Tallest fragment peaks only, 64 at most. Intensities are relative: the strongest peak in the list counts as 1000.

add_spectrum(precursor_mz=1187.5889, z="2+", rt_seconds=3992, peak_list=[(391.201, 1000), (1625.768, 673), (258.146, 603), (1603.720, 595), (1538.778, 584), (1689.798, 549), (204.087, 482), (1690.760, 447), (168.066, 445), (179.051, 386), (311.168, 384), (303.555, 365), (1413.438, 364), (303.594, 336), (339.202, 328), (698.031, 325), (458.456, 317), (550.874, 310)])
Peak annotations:
| m/z | ion |
|---|---|
| 258.146 | b3+ |
| 339.202 | b4-H2O+ |
| 391.201 | y3+ |
| 1689.798 | y14+ |
Interpretation: GVTVQTVSPFLVETNM[+15.9949]TYPM[+15.9949]K
How sure: 60%
Next best: none of these (40%)
Neutral mass: 2373.163 Da

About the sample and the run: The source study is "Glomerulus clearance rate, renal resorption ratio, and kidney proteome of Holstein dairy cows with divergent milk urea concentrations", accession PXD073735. This sample is of Bos taurus origin. Recorded for this sample: strain: German Holstein; material: kidney cortex and medulla; medium: total mixed ration, 15% crude protein. Digestion of the proteins employed trypsin. For these measurements the instrument was Q Exactive HF.